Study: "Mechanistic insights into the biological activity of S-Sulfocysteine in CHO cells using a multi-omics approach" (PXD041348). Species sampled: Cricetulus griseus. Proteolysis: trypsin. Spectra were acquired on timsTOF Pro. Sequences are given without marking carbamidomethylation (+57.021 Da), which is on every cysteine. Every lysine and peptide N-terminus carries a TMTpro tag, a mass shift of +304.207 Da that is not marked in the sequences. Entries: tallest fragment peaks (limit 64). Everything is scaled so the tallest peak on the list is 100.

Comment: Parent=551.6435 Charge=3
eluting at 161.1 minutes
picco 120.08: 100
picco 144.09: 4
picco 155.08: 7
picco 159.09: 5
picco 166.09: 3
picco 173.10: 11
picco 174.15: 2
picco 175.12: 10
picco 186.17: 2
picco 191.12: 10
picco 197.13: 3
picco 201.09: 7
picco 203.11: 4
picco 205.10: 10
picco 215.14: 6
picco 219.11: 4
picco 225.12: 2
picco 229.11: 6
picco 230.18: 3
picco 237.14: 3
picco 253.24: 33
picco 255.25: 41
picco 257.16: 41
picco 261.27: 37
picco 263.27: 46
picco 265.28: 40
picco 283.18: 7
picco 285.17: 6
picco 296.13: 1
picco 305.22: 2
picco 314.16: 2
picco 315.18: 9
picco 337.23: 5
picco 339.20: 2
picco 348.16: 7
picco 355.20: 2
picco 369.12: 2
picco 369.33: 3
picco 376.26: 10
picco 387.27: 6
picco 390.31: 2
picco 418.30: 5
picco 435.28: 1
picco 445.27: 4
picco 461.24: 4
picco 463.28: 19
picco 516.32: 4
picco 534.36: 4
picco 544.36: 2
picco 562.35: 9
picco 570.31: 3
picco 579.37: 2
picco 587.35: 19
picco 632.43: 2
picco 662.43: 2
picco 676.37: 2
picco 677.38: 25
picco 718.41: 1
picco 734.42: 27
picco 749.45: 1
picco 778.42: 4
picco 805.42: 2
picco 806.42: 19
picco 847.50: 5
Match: ASVDELFAEIVR (confidence 99%)
PTMs: only the fixed ones | Chemical formula: C68[13C]7H122N16[15N]2O23 | Theoretical neutral mass: 1651.9106 Da | Error: -1.2 ppm | Cleavages seen: 10 of 11 | Protein match: Ras-related protein Rap-2 (Rap2b, G3HL97) | Protein positions: 151-162 | Species: Cricetulus griseus | Order not shown by the fragments: I10-V11
Fragment annotation:
- 120.08: immonium F
- 175.12: y1
- 201.09: int(AE)
- 219.11: int(FA)
- 257.16: y2-NH3
- 376.26: b1
- 387.27: y3
- 435.28: a2
- 445.27: b2-H2O
- 463.28: b2
- 516.32: y4
- 534.36: a3
- 562.35: b3
- 587.35: y5
- 677.38: b4
- 734.42: y6
- 778.42: a5
- 806.42: b5
- 847.50: y7